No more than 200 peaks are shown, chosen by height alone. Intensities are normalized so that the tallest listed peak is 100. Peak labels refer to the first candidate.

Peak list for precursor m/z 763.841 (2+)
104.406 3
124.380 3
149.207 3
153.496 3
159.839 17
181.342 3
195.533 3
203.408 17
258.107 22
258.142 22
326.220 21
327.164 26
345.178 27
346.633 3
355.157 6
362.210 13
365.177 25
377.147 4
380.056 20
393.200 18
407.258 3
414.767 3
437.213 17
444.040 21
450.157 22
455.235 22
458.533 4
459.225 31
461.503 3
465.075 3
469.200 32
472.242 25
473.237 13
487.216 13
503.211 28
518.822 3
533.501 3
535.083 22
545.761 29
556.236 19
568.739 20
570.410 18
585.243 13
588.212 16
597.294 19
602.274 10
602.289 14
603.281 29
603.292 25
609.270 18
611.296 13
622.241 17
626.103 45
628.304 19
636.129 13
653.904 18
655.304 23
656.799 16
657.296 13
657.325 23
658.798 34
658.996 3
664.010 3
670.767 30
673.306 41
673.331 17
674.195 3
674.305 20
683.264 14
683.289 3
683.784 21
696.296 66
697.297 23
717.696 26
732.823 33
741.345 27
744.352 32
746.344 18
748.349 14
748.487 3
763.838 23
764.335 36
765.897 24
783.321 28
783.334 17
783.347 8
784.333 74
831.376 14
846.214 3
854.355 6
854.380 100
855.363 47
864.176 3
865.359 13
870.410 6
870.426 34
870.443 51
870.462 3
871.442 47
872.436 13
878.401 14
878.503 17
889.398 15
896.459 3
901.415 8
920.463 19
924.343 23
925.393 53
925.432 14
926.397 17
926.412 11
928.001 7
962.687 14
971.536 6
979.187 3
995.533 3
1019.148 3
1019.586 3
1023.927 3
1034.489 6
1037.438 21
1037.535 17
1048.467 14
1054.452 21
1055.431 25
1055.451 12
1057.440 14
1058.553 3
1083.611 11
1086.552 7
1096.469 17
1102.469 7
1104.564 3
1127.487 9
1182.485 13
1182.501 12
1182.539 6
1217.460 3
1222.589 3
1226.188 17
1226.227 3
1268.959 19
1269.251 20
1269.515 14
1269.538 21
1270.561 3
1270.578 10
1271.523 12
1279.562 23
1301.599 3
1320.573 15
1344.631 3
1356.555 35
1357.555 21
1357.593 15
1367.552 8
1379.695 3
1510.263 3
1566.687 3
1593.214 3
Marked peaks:
y5: 609.270
y6 +S: 696.296
y7 +S: 783.321
y8 +A: 854.380
y9 +A: 925.393
y10 +E: 1054.452
y11 +Q: 1182.501
y12 +S: 1269.538
y13 +S: 1356.555
b2 +[+57.0215]-LS: 258.142
b3 +S: 345.178
b4 +Q: 473.237
b5 +E: 602.274
b6 +A: 673.306
b7 +A: 744.352
b8 +S: 831.376
b3-H2O: 327.164
b5-NH3: 585.243
b6-H2O: 655.304
b10-NH3: 1048.467
parent 2+: 763.838
b6 iso1: 674.305
y6 iso1: 697.297
parent 2+ iso1: 764.335
y9 iso1: 926.397
y10 iso1: 1055.451
y13 iso1: 1357.555
ID: [+57.0215]-LSSQEAASSFGDDR - probable, 85%
PTMs: carbamidomethylation on the N-terminus
Molecular formula: C61H95N19O27
Share of listed intensity explained: 28%
Cleavages seen: 9 of 13
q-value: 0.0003
Protein match: Propionyl-CoA carboxylase alpha chain, mitochondrial (PCCA, P05165)
Protein positions: 244-257
Taxon: Homo sapiens
Order not fixed by the main ion series: F10-R14

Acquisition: Taxonomy: Homo sapiens. The study asks which C-terminal tail residues of glucagon-family class B1 GPCRs (GCGR, GIPR, GLP-1R) become phosphorylated after agonist stimulation. In this bottom-up dataset, HEK293-derived cells transiently expressing FLAG-tagged GCGR or GIPR were stimulated for 10 min with 1 µM native peptide agonist or DMSO vehicle. In a further GCGR experiment, cells were treated with a biotinylated agonist or antagonist and the receptor was enriched on streptavidin. Receptors were immunoprecipitated or enriched and digested with trypsin for phosphopeptide quantification. Conditions of this sample: strain: FreeStyle 293-F; material: cells; treatment: biotinylated GCGR agonist; dose: 1 µM; time: 10 min. Digestion enzyme: trypsin.